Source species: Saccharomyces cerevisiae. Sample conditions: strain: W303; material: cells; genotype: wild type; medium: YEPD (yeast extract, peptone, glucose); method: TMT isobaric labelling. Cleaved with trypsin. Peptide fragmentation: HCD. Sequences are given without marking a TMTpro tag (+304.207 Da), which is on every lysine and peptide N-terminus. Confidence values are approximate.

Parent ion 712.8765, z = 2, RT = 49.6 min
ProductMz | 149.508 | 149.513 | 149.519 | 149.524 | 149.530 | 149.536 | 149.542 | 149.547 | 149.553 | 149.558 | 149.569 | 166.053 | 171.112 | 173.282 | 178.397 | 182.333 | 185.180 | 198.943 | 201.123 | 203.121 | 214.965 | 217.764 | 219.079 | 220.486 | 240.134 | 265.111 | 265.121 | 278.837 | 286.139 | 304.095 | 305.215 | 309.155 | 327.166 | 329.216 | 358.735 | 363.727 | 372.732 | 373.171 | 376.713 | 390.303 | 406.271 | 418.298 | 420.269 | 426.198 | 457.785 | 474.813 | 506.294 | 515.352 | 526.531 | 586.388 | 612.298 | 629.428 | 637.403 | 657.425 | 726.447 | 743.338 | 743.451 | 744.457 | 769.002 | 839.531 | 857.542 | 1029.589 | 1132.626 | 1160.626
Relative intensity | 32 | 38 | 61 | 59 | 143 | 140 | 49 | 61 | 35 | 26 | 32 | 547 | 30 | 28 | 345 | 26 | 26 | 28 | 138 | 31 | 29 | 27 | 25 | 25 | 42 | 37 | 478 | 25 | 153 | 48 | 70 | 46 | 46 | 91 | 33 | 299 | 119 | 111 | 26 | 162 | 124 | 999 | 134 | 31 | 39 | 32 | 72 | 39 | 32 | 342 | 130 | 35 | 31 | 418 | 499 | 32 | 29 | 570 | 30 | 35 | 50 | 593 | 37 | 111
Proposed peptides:
1. LPAASLGDMVM(ox) [99%]
Molecular formula: C55[13C]7H106N12[15N]2O19S2
Calculated monoisotopic mass: 1423.7376 Da
Precursor mass error: +0.6 ppm
Bonds covered: 9 of 10
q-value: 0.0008
Protein: Large ribosomal subunit protein uL14A (RPL23A, P0CX41)
Protein positions: 49-59
Cleavage: one end was not made by the enzyme
Order taken from the database: G7-D8
Fragment assignments:
- y1, 166.053
- int. LG, 171.112
- y2-CH4SO, 201.123
- int. PAA, 240.134
- y2, 265.121
- int. LGD, 286.139
- int. GDM, 304.095
- intact tag, 305.215
- int. PAAS, 327.166
- int. SLGD, 373.171
- a1, 390.303
- b1, 418.298
- b2, 515.352
- b3, 586.388
- a4, 629.428
- b4, 657.425
- b5-H2O, 726.447
- b5, 744.457
- b6-H2O, 839.531
- b6, 857.542
- b8, 1029.589
- b9, 1160.626